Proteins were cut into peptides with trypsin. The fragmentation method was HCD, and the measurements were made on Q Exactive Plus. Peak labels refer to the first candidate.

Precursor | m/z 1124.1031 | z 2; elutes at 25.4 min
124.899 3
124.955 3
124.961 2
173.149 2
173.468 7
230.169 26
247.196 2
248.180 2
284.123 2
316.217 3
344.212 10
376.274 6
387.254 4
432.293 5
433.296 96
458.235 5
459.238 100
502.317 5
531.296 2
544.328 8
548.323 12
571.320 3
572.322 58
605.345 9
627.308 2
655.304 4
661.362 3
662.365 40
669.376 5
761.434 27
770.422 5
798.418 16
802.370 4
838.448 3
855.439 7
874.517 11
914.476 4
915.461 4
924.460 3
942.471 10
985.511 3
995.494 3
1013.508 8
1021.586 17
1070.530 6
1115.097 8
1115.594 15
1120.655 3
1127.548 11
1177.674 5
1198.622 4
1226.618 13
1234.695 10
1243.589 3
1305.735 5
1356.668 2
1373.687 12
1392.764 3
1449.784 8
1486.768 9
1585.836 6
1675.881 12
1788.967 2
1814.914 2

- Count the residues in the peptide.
  19 amino acid residues.

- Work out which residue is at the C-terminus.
  K, lysine.

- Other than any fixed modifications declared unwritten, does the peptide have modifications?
  Yes, namely a TMT 6/10/11-plex tag on the N-terminus, deamidation on N17 and a TMT 6/10/11-plex tag on K19.

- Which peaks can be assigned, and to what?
  y1 +K[TMT6plex] 376.274, y2 +G 433.296, y3 +N[Deamidated] 548.323, y4 +G 605.345, y5 +G 662.365, y6 +V 761.434, y7 +I 874.517, y8 +F 1021.586, y9 +V 1120.655, y10 +G 1177.674, y11 +G 1234.695, y12 +A 1305.735, y13 +S 1392.764, y14 +G 1449.784, y16 +PE 1675.881, y16^2+ 838.448, y17 +L 1788.967, b1 +[TMT6plex]-N 344.212, b2 +D 459.238, b3 +L 572.322, b4 +P 669.376, b5 +E 798.418, b6 +G 855.439, b7 +S 942.471, b8 +A 1013.508, b9 +G 1070.530, b10 +G 1127.548, b11 +V 1226.618, b12 +F 1373.687, b13 +I 1486.768, b14 +V 1585.836, b17 +GGN[Deamidated] 1814.914, y3-NH3 531.296, b7-H2O 924.460, b8-H2O 995.494, b12-NH3 1356.668, a1 316.217, a3 544.328, a5 770.422, a7 914.476, a8 985.511, a11 1198.622, precursor-H2O^2+ 1115.097, precursor-NH3^2+ 1115.594, internal-PEG 284.123, cleaved tag 230.169

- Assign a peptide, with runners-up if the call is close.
  1. [TMT6plex]-NDLPEGSAGGVFIVGGN[Deamidated]GK[TMT6plex]	very high

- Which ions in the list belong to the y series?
  y1, y2, y3, y4, y5, y6, y7, y8, y9, y10, y11, y12, y13, y14, y16 and y17.